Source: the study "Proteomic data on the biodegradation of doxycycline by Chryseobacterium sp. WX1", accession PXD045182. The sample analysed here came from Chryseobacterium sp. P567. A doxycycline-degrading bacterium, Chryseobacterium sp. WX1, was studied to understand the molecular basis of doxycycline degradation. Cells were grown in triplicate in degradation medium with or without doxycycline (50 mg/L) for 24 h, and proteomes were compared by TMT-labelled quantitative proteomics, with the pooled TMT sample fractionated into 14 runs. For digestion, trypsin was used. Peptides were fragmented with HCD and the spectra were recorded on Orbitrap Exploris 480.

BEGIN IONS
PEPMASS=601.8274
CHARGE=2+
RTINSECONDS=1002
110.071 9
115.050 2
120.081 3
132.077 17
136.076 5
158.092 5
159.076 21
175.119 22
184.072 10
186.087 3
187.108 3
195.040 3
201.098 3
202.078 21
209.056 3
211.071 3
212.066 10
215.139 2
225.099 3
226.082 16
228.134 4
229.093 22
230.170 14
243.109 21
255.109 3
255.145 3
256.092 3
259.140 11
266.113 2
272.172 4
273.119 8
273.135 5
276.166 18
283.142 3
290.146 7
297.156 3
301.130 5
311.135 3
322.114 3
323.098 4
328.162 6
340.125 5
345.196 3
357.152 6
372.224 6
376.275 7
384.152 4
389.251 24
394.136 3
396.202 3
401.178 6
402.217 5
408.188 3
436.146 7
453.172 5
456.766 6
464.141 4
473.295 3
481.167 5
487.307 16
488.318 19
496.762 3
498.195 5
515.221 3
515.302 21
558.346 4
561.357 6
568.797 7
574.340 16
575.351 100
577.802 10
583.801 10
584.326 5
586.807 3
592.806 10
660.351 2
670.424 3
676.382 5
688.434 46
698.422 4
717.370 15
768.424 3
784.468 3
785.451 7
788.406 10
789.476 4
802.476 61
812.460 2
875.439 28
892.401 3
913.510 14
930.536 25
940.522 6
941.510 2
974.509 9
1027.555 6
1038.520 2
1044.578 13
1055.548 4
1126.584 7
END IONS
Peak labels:
ion	m/z
y1	175.119
y2	276.166
y3	389.251
y4	488.318
y5	575.351
y6	688.434
y7	802.476
y8	930.536
y9	1044.578
b2	159.076
b3	273.119
b4	401.178
b5	515.221
y1-NH3	158.092
y2-NH3	259.140
y3-NH3	372.224
y6-H2O	670.424
y7-H2O	784.468
y7-NH3	785.451
y8-NH3	913.510
y8-H2O++	456.766
y9-NH3	1027.555
b3-H2O	255.109
b3-NH3	256.092
b4-NH3	384.152
b5-NH3	498.195
internal AN	186.087
internal SV	187.108
internal IT	215.139
internal NI	228.134
internal NQ	243.109
internal NQN	357.152
What it could be:
- SANQNISVITR	0.99
PTMs: none
Calculated monoisotopic mass: 1201.6415 Da
Mass error: -1.0 ppm
Share of listed intensity explained: 51%
Bond coverage: 9 of 10
Order taken from the database: S1-A2